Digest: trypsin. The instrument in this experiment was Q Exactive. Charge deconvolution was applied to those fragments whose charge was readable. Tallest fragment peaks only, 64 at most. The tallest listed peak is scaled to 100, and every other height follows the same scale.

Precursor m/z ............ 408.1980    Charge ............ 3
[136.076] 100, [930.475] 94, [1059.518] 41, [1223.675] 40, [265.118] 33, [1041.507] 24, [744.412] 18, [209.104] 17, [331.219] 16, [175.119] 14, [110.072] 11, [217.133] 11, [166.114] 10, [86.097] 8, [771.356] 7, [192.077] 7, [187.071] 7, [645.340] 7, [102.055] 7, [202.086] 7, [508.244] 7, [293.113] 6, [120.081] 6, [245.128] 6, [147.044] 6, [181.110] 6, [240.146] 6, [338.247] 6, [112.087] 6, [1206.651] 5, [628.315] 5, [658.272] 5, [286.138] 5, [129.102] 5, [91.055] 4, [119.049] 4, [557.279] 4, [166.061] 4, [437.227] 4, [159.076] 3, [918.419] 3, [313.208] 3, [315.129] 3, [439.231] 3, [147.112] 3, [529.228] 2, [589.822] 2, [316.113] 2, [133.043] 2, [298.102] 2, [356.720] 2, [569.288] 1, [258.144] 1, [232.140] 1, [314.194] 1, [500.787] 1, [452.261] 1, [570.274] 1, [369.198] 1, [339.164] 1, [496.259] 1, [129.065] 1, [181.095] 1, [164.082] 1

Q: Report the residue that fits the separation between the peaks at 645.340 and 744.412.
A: Observed 99.072, residue mass 99.068, matched to valine (V).

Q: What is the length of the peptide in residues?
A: It has 11 residues.

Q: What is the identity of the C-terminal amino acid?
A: Arginine (R).

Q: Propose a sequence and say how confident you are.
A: YEGEVAGADRR (0.99)

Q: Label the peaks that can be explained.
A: 175.12 -> y1, 331.22 -> y2, 166.11 -> y2++, 645.34 -> y6, 744.41 -> y7, 437.23 -> y8++, 930.48 -> y9, 1059.52 -> y10, 293.11 -> b2, 313.21 -> y2-H2O, 314.19 -> y2-NH3, 557.28 -> y5-NH3, 628.32 -> y6-NH3, 1041.51 -> y10-H2O, 265.12 -> a2, 129.07 -> int. AG, 159.08 -> int. EG-CO, 187.07 -> int. EG, 286.14 -> int. GEV, 298.10 -> int. EGE-H2O, 315.13 -> int. AGAD, 316.11 -> int. EGE, 102.06 -> imm. E, 112.09 -> imm. R-NH3, 136.08 -> imm. Y

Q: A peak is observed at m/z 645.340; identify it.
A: The ion y6 accounts for m/z 645.340: the last 6 residues (AGADRR), charge 1+.

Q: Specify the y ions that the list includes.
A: y1, y2, y6, y7, y8, y9 and y10.

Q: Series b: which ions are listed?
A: b2.